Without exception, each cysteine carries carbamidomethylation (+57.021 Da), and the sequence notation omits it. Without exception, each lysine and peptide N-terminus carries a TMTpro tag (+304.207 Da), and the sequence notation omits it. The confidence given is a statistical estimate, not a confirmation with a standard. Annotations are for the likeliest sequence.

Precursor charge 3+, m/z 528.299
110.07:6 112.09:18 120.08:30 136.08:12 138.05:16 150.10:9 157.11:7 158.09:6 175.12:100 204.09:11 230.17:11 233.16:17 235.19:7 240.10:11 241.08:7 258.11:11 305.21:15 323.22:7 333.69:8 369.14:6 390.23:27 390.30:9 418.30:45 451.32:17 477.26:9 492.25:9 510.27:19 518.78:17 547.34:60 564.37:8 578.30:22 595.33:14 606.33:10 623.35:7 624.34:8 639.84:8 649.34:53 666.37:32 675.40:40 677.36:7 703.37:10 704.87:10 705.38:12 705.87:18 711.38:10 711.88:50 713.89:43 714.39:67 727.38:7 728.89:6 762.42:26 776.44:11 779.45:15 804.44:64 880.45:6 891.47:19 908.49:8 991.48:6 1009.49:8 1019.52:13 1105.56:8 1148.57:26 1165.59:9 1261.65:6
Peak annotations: 112.09: imm R-NH3 | 136.08: imm Y | 157.11: y1-H2O | 158.09: y1-NH3 | 175.12: y1 | 240.10: int EQ-H2O | 258.11: int EQ | 305.21: intact tag | 333.69: y5^2 | 390.23: y6^2 | 390.30: a1 | 418.30: b1 | 477.26: y3-NH3 | 492.25: int ATYR | 510.27: y8-NH3^2 | 518.78: y8^2 | 547.34: b2 | 578.30: y4-NH3 | 595.33: y4 | 649.34: y5-NH3 | 666.37: y5 | 675.40: b3 | 762.42: y6-NH3 | 776.44: a4 | 779.45: y6 | 804.44: b4 | 891.47: y7-NH3 | 908.49: y7 | 1019.52: y8-NH3 | 1148.57: y9-NH3 | 1165.59: y9
Assignment: LEQEIATYRR
Match confidence: almost certain
Not ruled out: -
Modified residues: only the fixed ones; Bonds covered: 7 of 9; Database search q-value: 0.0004

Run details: The sample was sourced from Homo sapiens. Proteolytic enzyme: trypsin. Setup: Orbitrap Exploris 480, HCD.